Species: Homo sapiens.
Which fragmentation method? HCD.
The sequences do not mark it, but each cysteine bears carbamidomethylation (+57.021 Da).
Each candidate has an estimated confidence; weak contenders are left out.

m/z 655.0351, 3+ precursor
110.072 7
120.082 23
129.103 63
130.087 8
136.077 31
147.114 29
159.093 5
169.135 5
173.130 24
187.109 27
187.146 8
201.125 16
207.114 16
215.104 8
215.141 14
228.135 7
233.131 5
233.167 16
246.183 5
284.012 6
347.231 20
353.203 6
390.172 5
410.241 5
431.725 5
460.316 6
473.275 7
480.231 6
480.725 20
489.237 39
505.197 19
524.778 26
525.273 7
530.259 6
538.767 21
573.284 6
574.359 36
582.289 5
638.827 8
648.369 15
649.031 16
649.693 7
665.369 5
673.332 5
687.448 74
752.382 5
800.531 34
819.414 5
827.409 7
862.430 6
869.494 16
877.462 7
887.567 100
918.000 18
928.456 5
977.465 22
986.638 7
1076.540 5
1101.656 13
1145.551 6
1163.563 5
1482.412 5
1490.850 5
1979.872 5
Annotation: y1+ +K (147.114) | y2+ +V (246.183) | y3+ +T (347.231) | y4+ +I (460.316) | y5+ +N (574.359) | y6+ +I (687.448) | y7+ +I (800.531) | y8+ +S (887.567) | y9+ +V (986.638) | y10+ +D (1101.656) | y16++ (918.000) | b4+ (473.275) | b7+ +PYE (862.430) | b7++ (431.725) | b8+ +D (977.465) | b8++ (489.237) | b9+ +V (1076.540) | b9++ (538.767) | b10+ +S (1163.563) | b10++ (582.289) | b11++ +I (638.827) | b13++ +IN (752.382) | y1-H2O+ (129.103) | y1-NH3+ (130.087) | b4-H2O++ (228.135) | b8-H2O++ (480.231) | b8-NH3++ (480.725) | b9-NH3++ (530.259) | b10-H2O+ (1145.551) | b10-H2O++ (573.284) | prec-H2O+++ (649.031) | int. SI-CO (173.130) | int. VS (187.109) | int. IT-CO (187.146) | int. SI (201.125) | int. DV (215.104) | int. IT (215.141) | int. PYE (390.172) | int. PYED (505.197) | immonium Y (136.077)
Rank 1: KTDKPYEDVSIINITVK
Reliability: 0.99
Also possible: none in contention
Mods: none
Intensity explained: 78%
Bonds covered: 12 of 16
Source protein: Peptidylprolyl isomerase domain and WD repeat-containing protein 1 (PPWD1, Q96BP3)
Taxon: Homo sapiens
Precursor neutral mass: 1962.083 Da